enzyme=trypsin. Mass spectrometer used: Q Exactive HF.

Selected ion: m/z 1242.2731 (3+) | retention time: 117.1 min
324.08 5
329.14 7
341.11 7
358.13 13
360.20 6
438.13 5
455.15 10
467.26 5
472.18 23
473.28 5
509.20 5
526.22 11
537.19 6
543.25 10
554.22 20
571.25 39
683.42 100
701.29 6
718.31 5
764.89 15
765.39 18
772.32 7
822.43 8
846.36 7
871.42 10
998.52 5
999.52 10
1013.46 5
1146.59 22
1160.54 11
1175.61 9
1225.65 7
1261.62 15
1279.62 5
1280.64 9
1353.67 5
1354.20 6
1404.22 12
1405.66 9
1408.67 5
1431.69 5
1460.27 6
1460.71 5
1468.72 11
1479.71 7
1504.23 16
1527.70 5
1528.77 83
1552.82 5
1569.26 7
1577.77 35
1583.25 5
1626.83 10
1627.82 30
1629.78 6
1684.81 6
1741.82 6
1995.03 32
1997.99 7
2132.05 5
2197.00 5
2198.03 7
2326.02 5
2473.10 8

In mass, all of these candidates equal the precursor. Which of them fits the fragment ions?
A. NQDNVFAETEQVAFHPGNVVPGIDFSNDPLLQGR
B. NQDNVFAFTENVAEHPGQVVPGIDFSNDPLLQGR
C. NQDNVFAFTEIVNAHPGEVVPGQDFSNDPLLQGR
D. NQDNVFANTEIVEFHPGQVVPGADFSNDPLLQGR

A
Series b and y, matched ions: 24 for A, 19 for B, 14 for C and 14 for D.

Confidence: 99%
What each peak is: 360.20 is y3 +QGR, 473.28 is y4 +L, 683.42 is y6 +PL, 999.52 is y9 +SND, 1146.59 is y10 +F, 1261.62 is y11 +D, 1431.69 is y13 +GI, 1528.77 is y14 +P, 764.89 is y14²⁺, 1627.82 is y15 +V, 1995.03 is y19, 2132.05 is y20 +H, 1175.61 is y22²⁺ +AF, 1353.67 is y25²⁺ +EQV, 1404.22 is y26²⁺ +T, 1468.72 is y27²⁺ +E, 1504.23 is y28²⁺ +A, 1577.77 is y29²⁺ +F, 1741.82 is y32²⁺ +DNV, 358.13 is b3 +NQD, 472.18 is b4 +N, 571.25 is b5 +V, 718.31 is b6 +F, 2197.00 is b20, 1280.64 is y24-NH3²⁺, 1569.26 is y29-NH3²⁺, 341.11 is b3-NH3, 455.15 is b4-NH3, 554.22 is b5-NH3, 701.29 is b6-NH3, 772.32 is b7-NH3, 543.25 is a5, 329.14 is internal DNV, 467.26 is internal PGNVV, 765.39 is y14²⁺ 13C